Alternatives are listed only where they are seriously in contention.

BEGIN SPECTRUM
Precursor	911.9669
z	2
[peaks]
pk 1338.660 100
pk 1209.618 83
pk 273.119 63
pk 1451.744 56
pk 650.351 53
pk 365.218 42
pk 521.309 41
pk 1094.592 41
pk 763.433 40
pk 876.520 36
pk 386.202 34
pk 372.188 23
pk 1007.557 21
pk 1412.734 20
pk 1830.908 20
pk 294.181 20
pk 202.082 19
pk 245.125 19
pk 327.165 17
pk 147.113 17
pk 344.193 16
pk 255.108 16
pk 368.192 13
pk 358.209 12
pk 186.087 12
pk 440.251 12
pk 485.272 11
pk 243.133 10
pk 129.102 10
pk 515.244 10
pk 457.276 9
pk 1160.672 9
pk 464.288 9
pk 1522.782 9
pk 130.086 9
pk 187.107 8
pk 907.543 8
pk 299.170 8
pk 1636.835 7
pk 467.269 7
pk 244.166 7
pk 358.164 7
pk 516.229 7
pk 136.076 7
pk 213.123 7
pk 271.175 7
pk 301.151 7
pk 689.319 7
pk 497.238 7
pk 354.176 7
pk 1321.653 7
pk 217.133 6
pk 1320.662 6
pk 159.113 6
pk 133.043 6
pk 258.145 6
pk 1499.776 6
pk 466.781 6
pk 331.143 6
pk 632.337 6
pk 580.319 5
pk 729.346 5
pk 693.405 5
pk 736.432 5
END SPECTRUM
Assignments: y1-H2O (129.102), y1-NH3 (130.086), y1 (147.113), a2 (159.113), internal GGA (186.087), b2 (187.107), internal SGG (202.082), internal LE (243.133), internal SGGA (273.119), y2 (294.181), internal GGAL (299.170), b4 (301.151), a5 (344.193), b5-H2O (354.176), internal LED (358.164), y3 (365.218), b5 (372.188), a6 (457.276), y4 (464.288), b6 (485.272), y5 (521.309), y6-H2O (632.337), y6 (650.351), b8 (729.346), y7 (763.433), y8 (876.520), y9 (1007.557), y10 (1094.592), y11 (1209.618), y12-H2O (1320.662), y12 (1338.660), y13 (1451.744), y14 (1522.782), y16 (1636.835)
Best candidate: VSGGALEDSMLIEGVAFK (confidence 99%)
Modifications: none
Formula: C80H131N19O27S
Cleavages seen: 15 of 17
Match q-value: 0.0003
Source protein: T-complex protein 1 subunit eta (NEMVEDRAFT_v1g238513, A7RIF0)
Location: 199-216
Order not shown by the fragments: V1-S2

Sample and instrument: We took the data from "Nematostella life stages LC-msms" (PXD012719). Source organism: Nematostella vectensis. Proteolysis was carried out with trypsin. Instrument of acquisition: Q Exactive. These are deconvoluted peaks, so an ion of higher charge, the precursor included, can appear at its 1+ m/z.